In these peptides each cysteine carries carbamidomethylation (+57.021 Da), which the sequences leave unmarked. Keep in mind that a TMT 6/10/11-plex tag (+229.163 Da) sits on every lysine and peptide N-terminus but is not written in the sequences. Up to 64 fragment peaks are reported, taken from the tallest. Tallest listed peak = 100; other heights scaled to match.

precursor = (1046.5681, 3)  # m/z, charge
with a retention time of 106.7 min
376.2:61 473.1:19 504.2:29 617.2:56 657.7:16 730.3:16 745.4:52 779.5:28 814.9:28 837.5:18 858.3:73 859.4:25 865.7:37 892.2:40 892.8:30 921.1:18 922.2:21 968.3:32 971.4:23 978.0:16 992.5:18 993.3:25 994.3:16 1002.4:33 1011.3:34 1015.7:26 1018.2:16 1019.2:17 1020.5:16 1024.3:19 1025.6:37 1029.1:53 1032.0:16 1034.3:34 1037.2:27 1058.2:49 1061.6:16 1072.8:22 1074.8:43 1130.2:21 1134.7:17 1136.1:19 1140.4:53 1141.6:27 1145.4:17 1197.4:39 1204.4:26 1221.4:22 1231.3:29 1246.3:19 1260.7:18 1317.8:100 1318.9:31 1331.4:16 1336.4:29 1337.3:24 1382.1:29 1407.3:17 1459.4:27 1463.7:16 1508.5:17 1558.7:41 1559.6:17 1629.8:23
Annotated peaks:
m/z 376.2: y_1 +K
m/z 504.2: y_2 +Q
m/z 617.2: y_3 +L
m/z 745.4: y_4 +Q
m/z 858.3: y_5 +L
m/z 971.4: y_6 +L
m/z 1134.7: y_7 +Y
m/z 1221.4: y_8 +S
m/z 1336.4: y_9 +D
m/z 1508.5: y_11 +TA
m/z 1058.2: b_8
m/z 1145.4: b_9 +S
m/z 1331.4: b_10 +W
m/z 1459.4: b_12 +GA
m/z 730.3: b_12^2
m/z 1558.7: b_13 +V
m/z 1629.8: b_14 +A
m/z 865.7: b_15^2 +T
m/z 1002.4: b_18^2 +ADS
m/z 1140.4: b_20^2 +YL
m/z 1197.4: b_21^2 +L
m/z 1317.8: b_23^2 +QL
m/z 1382.1: b_24^2 +Q
m/z 993.3: b_18-H2O^2
m/z 1074.8: b_19-H2O^2
m/z 859.4: y_5 M+1
m/z 1337.3: y_9 M+1
m/z 1559.6: b_13 M+1
Plausible peptides:
1) ANTNSLEVSWGAVATADSYLLQLQK (99%)
Precursor error: +0.5 ppm | Matched intensity: 54% | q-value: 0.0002 | Neutral mass: 3136.682 Da | Stretches of unproven order: A1-V8, G11-A12

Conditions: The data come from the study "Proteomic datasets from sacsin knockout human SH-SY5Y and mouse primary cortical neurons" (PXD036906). Source organism: Mus musculus. The proteins had been digested by trypsin. Spectra were acquired by CID fragmentation. Fragment tolerance: 0.5 m/z.